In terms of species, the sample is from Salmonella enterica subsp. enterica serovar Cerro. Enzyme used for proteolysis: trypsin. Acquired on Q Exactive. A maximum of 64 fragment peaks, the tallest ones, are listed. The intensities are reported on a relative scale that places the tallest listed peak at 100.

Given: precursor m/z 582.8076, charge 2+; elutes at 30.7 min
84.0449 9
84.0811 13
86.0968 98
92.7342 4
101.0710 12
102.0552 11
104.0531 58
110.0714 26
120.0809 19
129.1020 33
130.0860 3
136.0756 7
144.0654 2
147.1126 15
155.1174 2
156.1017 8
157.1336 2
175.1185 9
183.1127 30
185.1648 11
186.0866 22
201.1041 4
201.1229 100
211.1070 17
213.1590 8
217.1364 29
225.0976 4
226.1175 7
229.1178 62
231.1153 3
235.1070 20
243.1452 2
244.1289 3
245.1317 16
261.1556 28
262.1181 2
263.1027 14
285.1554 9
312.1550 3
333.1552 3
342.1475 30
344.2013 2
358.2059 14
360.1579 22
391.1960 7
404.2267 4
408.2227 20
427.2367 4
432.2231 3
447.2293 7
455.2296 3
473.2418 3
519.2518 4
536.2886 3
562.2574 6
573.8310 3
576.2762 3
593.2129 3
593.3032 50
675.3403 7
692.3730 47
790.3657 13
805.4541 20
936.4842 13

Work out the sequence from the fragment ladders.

The precursor is at m/z 582.8076, its charge is 2+, and its neutral mass is 1163.601 Da.

In the y series, reading runs from the C-terminus and begins at water plus a proton (19.018):
y1 147.1126: +128.0948 = K
y2 261.1556: +114.0430 = N
y3 408.2227: +147.0671 = F
y5 593.3032: +185.0805 = a gap that may be A + N, or G + Q (this step gives no order)
y6 692.3730: +99.0698 = V
y7 805.4541: +113.0811 = L/I
Difference between MH+ and the last y ion: 359.15 = a gap of unknown composition

b ions in order from the N-terminus, measured from a proton (1.007):
b2 229.1178: +228.1105 = a gap that may be D + L/I, or E + V, or M + P (this step gives no order)
b3 360.1579: +131.0401 = M
b4 473.2418: +113.0839 = L/I

Putting the steps together: <gap 228.1105>MLV<gap 185.0805>FNK. This is not a full sequence. L stands for leucine or isoleucine, which have the same mass.

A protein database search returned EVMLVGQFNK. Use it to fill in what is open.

EV accounts for the 228.1105 gap (calc. 228.111).
GQ accounts for the 185.0805 gap (calc. 185.080).
Peptide mass: 1163.601 Da (calculated).

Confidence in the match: confident
Labelled peaks:
- immonium E-H2O, 84.0449
- immonium K-NH3, 84.0811
- immonium L/I, 86.0968
- immonium Q, 101.0710
- a1, 102.0552
- immonium M, 104.0531
- immonium F, 120.0809
- y1-H2O, 129.1020
- y1-NH3, 130.0860
- y1, 147.1126
- internal-LV-CO, 185.1648
- internal-GQ, 186.0866
- a2, 201.1229
- b2-H2O, 211.1070
- internal-LV, 213.1590
- internal-ML-CO, 217.1364
- b2, 229.1178
- internal-VM, 231.1153
- y2-H2O, 243.1452
- y2-NH3, 244.1289
- internal-ML, 245.1317
- y2, 261.1556
- internal-FN, 262.1181
- internal-VGQ, 285.1554
- internal-GQF, 333.1552
- b3-H2O, 342.1475
- internal-VML, 344.2013
- b3, 360.1579
- y3-NH3, 391.1960
- y3, 408.2227
- internal-VGQF, 432.2231
- b4-H2O, 455.2296
- b4, 473.2418
- y4-NH3, 519.2518
- y5-NH3, 576.2762
- y5, 593.3032
- y6-NH3, 675.3403
- y6, 692.3730
- y7, 805.4541